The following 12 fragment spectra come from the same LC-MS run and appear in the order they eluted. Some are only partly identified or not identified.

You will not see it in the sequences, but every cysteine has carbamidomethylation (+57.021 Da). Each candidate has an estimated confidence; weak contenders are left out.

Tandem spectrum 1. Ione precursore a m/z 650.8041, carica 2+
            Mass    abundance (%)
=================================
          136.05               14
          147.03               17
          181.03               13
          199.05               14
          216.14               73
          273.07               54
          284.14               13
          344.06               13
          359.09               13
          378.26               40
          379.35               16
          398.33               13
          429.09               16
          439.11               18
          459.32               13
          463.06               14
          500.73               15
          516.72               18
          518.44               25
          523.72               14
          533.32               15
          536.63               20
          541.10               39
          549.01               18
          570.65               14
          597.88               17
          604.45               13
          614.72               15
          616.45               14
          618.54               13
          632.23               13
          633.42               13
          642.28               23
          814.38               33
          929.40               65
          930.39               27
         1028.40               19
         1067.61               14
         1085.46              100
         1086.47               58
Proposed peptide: SQGVDTATYGSSK
Match probability: 99%
Backbone bonds with an ion: 7 of 12 | From protein: GDP-mannose 3',5'-epimerase (GME1, C6K2K9) | Location: 344-356 | Precursor neutral mass: 1299.594 Da
Fragment annotation: 136.05 -> imm Y, 147.03 -> y1, 199.05 -> b2-NH3, 216.14 -> b2, 273.07 -> b3, 344.06 -> a4, 378.26 -> y4, 541.10 -> y5, 814.38 -> y8, 929.40 -> y9, 930.39 -> y9 M+1, 1028.40 -> y10, 1085.46 -> y11, 1086.47 -> y11 M+1

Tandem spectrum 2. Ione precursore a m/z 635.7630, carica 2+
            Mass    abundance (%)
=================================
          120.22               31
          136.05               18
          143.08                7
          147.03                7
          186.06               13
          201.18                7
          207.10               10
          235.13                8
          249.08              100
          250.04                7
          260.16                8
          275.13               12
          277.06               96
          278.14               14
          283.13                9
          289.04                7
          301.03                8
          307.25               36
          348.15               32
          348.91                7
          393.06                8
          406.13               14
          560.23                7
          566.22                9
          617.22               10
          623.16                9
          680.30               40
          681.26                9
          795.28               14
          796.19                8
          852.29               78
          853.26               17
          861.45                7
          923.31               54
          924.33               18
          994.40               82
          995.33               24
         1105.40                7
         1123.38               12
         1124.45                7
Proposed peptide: FEAAGDGGCVCK
Match probability: 99%
Backbone bonds with an ion: 11 of 11 | Precursor neutral mass: 1269.511 Da
Fragment annotation: 147.03 -> y1, 249.08 -> a2, 277.06 -> b2, 289.04 -> y2-H2O, 307.25 -> y2, 348.15 -> b3, 406.13 -> y3, 566.22 -> y4, 623.16 -> y5, 680.30 -> y6, 681.26 -> y6 M+1, 795.28 -> y7, 796.19 -> y7 M+1, 852.29 -> y8, 853.26 -> y8 M+1, 923.31 -> y9, 924.33 -> y9 M+1, 994.40 -> y10, 995.33 -> y10 M+1, 1105.40 -> y11-H2O, 1123.38 -> y11

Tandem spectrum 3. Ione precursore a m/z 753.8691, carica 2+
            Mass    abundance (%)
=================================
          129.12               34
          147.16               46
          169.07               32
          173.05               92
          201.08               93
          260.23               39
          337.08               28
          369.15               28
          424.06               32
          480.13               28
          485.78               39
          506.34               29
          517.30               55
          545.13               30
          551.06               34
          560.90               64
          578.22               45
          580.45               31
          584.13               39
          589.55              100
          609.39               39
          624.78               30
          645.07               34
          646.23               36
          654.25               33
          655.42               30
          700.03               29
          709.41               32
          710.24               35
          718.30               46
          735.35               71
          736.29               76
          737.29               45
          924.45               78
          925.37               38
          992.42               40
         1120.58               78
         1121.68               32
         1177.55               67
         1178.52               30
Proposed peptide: AEEGPVDYEKEIK
Match probability: 99%
Backbone bonds with an ion: 9 of 12 | From protein: Abscisic stress-ripening protein 1 (ASR1, Q08655) | Location: 18-30 | Precursor neutral mass: 1505.724 Da
Fragment annotation: 129.12 -> y1-H2O, 147.16 -> y1, 173.05 -> a2, 201.08 -> b2, 260.23 -> y2, 369.15 -> b4-H2O, 517.30 -> y4, 560.90 -> y9^2, 589.55 -> y10^2, 646.23 -> y5, 718.30 -> y12^2, 924.45 -> y7, 925.37 -> y7 M+1, 1120.58 -> y9, 1121.68 -> y9 M+1, 1177.55 -> y10, 1178.52 -> y10 M+1

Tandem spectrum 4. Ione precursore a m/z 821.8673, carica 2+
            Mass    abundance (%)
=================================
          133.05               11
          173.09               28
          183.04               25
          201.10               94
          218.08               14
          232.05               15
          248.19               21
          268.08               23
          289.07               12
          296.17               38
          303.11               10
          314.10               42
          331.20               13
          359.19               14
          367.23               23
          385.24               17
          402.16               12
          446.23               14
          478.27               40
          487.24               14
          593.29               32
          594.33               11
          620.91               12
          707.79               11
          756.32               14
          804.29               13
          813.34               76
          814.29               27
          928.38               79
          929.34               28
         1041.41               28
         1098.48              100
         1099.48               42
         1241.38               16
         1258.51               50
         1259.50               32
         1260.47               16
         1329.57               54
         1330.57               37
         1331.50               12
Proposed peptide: EAIACGIDGYDTETK
Match probability: 99%
Backbone bonds with an ion: 11 of 14 | From protein: Protein TIC110, chloroplastic (LOC101267641, A0A3Q7IWU6) | Location: 565-579 | Precursor neutral mass: 1641.720 Da
Fragment annotation: 173.09 -> a2, 183.04 -> b2-H2O, 201.10 -> b2, 248.19 -> y2, 296.17 -> b3-H2O, 314.10 -> b3, 359.19 -> y3-H2O, 367.23 -> b4-H2O, 385.24 -> b4, 478.27 -> y4, 593.29 -> y5, 594.33 -> y5 M+1, 620.91 -> y11-H2O^2, 756.32 -> y6, 813.34 -> y7, 814.29 -> y7 M+1, 928.38 -> y8, 929.34 -> y8 M+1, 1041.41 -> y9, 1098.48 -> y10, 1099.48 -> y10 M+1, 1258.51 -> y11, 1259.50 -> y11 M+1, 1329.57 -> y12, 1330.57 -> y12 M+1

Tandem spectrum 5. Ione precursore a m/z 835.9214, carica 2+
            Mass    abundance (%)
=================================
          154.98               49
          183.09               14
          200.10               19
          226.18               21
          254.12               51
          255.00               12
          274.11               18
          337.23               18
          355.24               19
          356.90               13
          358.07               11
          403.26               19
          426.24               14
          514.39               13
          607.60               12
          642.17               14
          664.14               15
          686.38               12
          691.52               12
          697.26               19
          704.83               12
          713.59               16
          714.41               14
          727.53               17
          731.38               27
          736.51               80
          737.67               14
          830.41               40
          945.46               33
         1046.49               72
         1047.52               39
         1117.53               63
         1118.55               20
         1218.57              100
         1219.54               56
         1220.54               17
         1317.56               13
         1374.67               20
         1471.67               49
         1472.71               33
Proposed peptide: AQPGVTATDVNVDEVR
Match probability: 99%
Backbone bonds with an ion: 11 of 15 | From protein: Rieske domain-containing protein (LOC101267576, A0A3Q7JM05) | Location: 201-216 | Precursor neutral mass: 1669.828 Da
Fragment annotation: 183.09 -> b2-NH3, 200.10 -> b2, 274.11 -> y2, 337.23 -> b4-NH3, 403.26 -> y3, 727.53 -> y14-H2O^2, 731.38 -> y6, 736.51 -> y14^2, 830.41 -> y7, 945.46 -> y8, 1046.49 -> y9, 1047.52 -> y9 M+1, 1117.53 -> y10, 1118.55 -> y10 M+1, 1218.57 -> y11, 1219.54 -> y11 M+1, 1317.56 -> y12, 1374.67 -> y13, 1471.67 -> y14, 1472.71 -> y14 M+1

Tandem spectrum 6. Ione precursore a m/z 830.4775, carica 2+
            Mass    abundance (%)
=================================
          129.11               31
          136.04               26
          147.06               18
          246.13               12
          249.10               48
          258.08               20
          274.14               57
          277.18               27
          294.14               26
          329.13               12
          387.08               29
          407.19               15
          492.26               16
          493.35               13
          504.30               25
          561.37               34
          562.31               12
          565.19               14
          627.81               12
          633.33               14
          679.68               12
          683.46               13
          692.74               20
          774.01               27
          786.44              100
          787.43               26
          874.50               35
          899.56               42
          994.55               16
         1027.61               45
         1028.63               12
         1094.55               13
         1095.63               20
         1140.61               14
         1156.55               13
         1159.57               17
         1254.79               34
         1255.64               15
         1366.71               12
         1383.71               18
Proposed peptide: LYEGGIKLPQGPLFK
Match probability: 80%
Not ruled out: IYEGGIKLPQGPLFK (15%)
The sequence fits with Ile and with Leu.
Precursor neutral mass: 1658.940 Da
Fragment annotation (top candidate): 129.11 -> y1-H2O, 136.04 -> imm Y, 147.06 -> y1, 249.10 -> a2, 277.18 -> b2, 294.14 -> y2, 407.19 -> y3, 492.26 -> a5, 504.30 -> y4, 561.37 -> y5, 562.31 -> y5 M+1, 627.81 -> y12^2 or b12^2, 633.33 -> b6, 683.46 -> y13-H2O^2, 692.74 -> y13^2, 774.01 -> y14^2, 786.44 -> y7, 787.43 -> y7 M+1, 874.50 -> b8, 899.56 -> y8, 1027.61 -> y9, 1028.63 -> y9 M+1, 1140.61 -> y10, 1156.55 -> b11, 1254.79 -> y12, 1255.64 -> y12 M+1, 1366.71 -> b13, 1383.71 -> y13

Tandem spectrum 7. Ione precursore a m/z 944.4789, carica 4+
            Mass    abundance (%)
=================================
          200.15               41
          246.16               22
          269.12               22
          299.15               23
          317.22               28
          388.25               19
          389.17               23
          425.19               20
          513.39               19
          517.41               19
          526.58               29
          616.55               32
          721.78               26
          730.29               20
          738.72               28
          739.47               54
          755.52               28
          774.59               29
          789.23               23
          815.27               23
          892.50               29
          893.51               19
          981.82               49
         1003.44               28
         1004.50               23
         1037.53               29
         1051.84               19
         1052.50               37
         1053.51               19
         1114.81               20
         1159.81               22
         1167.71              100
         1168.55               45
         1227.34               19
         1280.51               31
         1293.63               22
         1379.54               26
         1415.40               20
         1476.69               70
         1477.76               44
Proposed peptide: GAASFTAQVIIMNHPGQIGNGYAPVLDCHTSHIAVK
Match probability: 90%
Backbone bonds with an ion: 13 of 35 | Precursor neutral mass: 3773.886 Da
Fragment annotation: 200.15 -> b3, 246.16 -> y2, 269.12 -> b4-H2O, 299.15 -> y3-H2O, 317.22 -> y3, 755.52 -> y7, 774.59 -> y14^2, 815.27 -> b9-H2O, 892.50 -> y8, 893.51 -> y8 M+1, 981.82 -> y27^3, 1052.50 -> y9, 1053.51 -> y9 M+1, 1114.81 -> b22^2 or y31^3, 1167.71 -> y22^2 or y10, 1227.34 -> y23-H2O^2, 1280.51 -> y11, 1293.63 -> y24^2, 1379.54 -> y12, 1415.40 -> y26^2, 1476.69 -> y13, 1477.76 -> y13 M+1

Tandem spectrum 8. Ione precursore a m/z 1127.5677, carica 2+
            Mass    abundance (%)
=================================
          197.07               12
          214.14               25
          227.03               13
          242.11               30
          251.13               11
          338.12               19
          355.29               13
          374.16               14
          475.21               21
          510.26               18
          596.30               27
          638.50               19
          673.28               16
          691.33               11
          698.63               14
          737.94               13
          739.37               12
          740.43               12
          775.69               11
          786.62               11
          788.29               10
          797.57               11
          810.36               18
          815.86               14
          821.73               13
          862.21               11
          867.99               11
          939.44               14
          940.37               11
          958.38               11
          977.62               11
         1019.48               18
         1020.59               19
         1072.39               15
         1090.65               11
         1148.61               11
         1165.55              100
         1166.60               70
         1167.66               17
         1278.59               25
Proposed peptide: QLLSNGFSEIPEEATYTNIK
Match probability: 99%
Backbone bonds with an ion: 9 of 19 | From protein: Phosphoenolpyruvate carboxylase (ppc2, A0A3Q7HGM6) | Location: 385-404 | Precursor neutral mass: 2253.121 Da
Fragment annotation: 214.14 -> a2, 242.11 -> b2, 338.12 -> b3-NH3, 355.29 -> b3, 374.16 -> y3, 475.21 -> y4, 596.30 -> b6-NH3, 739.37 -> y6, 810.36 -> y7, 939.44 -> y8, 958.38 -> b9-H2O, 1072.39 -> b10-NH3, 1165.55 -> y10, 1166.60 -> y10 M+1, 1278.59 -> y11

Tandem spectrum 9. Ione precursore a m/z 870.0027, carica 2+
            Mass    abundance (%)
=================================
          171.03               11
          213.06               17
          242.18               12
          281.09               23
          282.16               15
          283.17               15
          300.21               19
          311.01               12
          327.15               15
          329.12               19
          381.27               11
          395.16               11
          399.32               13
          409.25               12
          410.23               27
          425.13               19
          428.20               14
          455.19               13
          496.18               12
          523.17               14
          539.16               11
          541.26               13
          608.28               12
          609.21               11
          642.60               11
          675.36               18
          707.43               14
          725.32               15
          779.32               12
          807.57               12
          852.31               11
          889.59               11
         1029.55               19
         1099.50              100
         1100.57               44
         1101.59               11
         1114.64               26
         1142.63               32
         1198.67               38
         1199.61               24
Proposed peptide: VLQSLVPIVDNSVVEK
Match probability: 90%
Backbone bonds with an ion: 5 of 15 | From protein: Phosphatase PP2A regulatory subunit A/Splicing factor 3B subunit 1-like HEAT repeat domain-containing protein (LOC101259540, A0A3Q7GDK7) | Location: 537-552 | Precursor neutral mass: 1737.991 Da
Fragment annotation: 213.06 -> b2, 410.23 -> b4-H2O, 428.20 -> b4, 523.17 -> b5-H2O, 541.26 -> b5, 675.36 -> y6, 1099.50 -> y10, 1100.57 -> y10 M+1, 1198.67 -> y11, 1199.61 -> y11 M+1

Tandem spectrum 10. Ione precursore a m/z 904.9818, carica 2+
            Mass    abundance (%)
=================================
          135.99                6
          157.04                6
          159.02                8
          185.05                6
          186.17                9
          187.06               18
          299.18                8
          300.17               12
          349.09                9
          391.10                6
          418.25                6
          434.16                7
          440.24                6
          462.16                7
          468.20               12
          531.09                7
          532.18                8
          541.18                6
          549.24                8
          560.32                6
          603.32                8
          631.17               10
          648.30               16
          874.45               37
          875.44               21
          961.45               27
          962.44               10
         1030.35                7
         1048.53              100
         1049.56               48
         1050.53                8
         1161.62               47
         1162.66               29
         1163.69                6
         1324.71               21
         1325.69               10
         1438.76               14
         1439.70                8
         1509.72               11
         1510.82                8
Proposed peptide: SVIANYISSPEVNFLR
Match probability: 99%
Backbone bonds with an ion: 9 of 15 | From protein: glycerophosphodiester phosphodiesterase (LOC101262834, A0A3Q7HFP1) | Location: 195-210 | Precursor neutral mass: 1807.949 Da
Fragment annotation: 135.99 -> imm Y, 157.04 -> y1-H2O, 159.02 -> a2, 187.06 -> b2, 300.17 -> b3, 418.25 -> y3-NH3, 468.20 -> b5-NH3, 532.18 -> y4-NH3, 549.24 -> y4, 631.17 -> b6-NH3, 648.30 -> b6 or y5, 874.45 -> y7, 875.44 -> y7 M+1, 961.45 -> y8, 962.44 -> y8 M+1, 1048.53 -> y9, 1049.56 -> y9 M+1, 1161.62 -> y10, 1162.66 -> y10 M+1, 1324.71 -> y11, 1325.69 -> y11 M+1, 1438.76 -> y12, 1439.70 -> y12 M+1, 1509.72 -> y13, 1510.82 -> y13 M+1

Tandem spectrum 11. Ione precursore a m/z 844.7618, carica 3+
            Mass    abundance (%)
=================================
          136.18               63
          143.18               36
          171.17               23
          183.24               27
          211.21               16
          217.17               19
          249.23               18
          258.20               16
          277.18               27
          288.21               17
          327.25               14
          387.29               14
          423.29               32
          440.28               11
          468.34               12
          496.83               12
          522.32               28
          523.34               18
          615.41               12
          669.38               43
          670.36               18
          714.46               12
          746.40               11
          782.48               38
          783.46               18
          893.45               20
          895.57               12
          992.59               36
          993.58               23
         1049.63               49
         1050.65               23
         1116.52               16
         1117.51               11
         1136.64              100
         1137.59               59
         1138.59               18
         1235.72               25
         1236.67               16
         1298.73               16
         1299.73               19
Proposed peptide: AVSEASSNFGPSYVSGPIIFVFEK
Match probability: 99%
Backbone bonds with an ion: 14 of 23 | From protein: Plasma membrane-associated cation-binding protein 1 (LOC101260974, A0A3Q7IAT1) | Location: 102-125 | Precursor neutral mass: 2531.264 Da
Fragment annotation: 136.18 -> imm Y, 143.18 -> a2, 171.17 -> b2, 258.20 -> b3, 387.29 -> b4, 423.29 -> y3, 440.28 -> b5-H2O, 496.83 -> y8^2, 522.32 -> y4, 669.38 -> y5, 670.36 -> y5 M+1, 746.40 -> b8, 782.48 -> y6, 783.46 -> y6 M+1, 893.45 -> b9, 895.57 -> y7, 992.59 -> y8, 993.58 -> y8 M+1, 1049.63 -> y9, 1050.65 -> y9 M+1, 1116.52 -> b12-H2O, 1117.51 -> b12-H2O M+1, 1136.64 -> y10, 1137.59 -> y10 M+1, 1235.72 -> y11, 1236.67 -> y11 M+1

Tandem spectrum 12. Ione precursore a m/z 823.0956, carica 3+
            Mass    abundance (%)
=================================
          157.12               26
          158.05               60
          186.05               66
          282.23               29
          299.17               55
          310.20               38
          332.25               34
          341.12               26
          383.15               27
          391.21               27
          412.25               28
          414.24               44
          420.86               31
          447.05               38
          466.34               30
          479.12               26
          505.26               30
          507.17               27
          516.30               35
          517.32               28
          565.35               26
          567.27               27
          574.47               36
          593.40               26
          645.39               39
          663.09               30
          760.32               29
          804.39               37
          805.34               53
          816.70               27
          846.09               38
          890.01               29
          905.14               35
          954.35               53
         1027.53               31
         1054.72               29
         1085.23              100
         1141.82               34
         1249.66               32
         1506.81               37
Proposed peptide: NALDFTDLAGSLTDKIFEALGQK
Match probability: 99%
Backbone bonds with an ion: 10 of 22 | From protein: Linoleate 9S-lipoxygenase A (LOX1.1, P38415) | Location: 29-51 | Precursor neutral mass: 2466.265 Da
Fragment annotation: 158.05 -> a2, 186.05 -> b2, 282.23 -> b3-NH3, 299.17 -> b3, 332.25 -> y3, 414.24 -> b4, 516.30 -> y5, 645.39 -> y6, 760.32 -> b7-NH3, 846.09 -> y16^2, 954.35 -> y18^2, 1027.53 -> y19^2, 1085.23 -> y20^2, 1141.82 -> y21^2, 1249.66 -> y11, 1506.81 -> y14

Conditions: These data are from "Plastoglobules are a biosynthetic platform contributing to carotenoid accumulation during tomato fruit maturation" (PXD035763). Sample: Solanum lycopersicum. Plastoglobules isolated by sucrose gradient flotation, acetone precipitated, miST digestion with LysC/trypsin, SCX cleanup, nanoLC-MS/MS on Orbitrap Exploris 480. Proteolysis was carried out with trypsin. Instrument used: Orbitrap Exploris 480. Fragment m/z values are accurate only to about 0.5.